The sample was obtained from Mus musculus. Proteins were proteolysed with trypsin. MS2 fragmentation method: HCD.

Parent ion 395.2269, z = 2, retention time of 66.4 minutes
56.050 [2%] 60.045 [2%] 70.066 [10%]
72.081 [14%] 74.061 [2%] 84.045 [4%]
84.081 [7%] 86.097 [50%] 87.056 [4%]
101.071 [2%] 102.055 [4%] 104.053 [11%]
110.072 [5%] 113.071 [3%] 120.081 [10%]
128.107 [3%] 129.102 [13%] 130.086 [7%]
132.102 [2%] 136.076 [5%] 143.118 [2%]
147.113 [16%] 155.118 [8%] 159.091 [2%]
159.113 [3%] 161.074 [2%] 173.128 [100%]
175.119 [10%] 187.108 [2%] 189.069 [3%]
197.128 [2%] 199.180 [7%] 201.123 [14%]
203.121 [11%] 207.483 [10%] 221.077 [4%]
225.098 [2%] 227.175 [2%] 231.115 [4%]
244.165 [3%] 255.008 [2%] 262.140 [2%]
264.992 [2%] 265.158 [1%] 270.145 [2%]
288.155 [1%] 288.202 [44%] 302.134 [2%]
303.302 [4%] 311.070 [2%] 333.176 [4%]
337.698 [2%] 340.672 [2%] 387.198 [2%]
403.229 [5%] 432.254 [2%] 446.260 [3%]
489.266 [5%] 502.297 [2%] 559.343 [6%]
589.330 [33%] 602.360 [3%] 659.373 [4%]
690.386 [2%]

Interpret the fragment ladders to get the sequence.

Precursor record: m/z 395.2269 | charge 2+ | neutral mass 788.439 Da.

From the C-terminus, the y series, with water plus one proton (19.018) as its origin:
y1 175.119: +156.101 = R
y2 288.202: +113.083 = L/I
y3 403.229: +115.027 = D
y4 502.297: +99.068 = V
y5 589.330: +87.033 = S
Delta mass, final y ion to intact peptide (MH+): 200.12 = a mass that would fit L/I + S, or T + V

b ions: N-terminus first, starting mass one proton (1.007):
b2 201.123: +200.116 = a mass that would fit L/I + S, or T + V
b3 288.155: +87.032 = S

Together the steps give [200.116]SVDLR, with each open stretch written as its mass. L = Leu or Ile.

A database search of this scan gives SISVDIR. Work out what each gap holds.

200.116 = SI (calculated 200.116)
The peptide's calculated mass is 788.439 Da.

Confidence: 95%
Fragment ions: [(173.128, "a2"), (86.097, "imm. L/I"), (288.202, "y2"), (589.330, "y5"), (72.081, "imm. V"), (201.123, "b2"), (175.119, "y1"), (403.229, "y3"), (159.113, "SV-CO internal"), (187.108, "SV internal"), (502.297, "y4"), (60.045, "a1"), (302.134, "SVD internal"), (270.145, "b3-H2O"), (288.155, "b3")]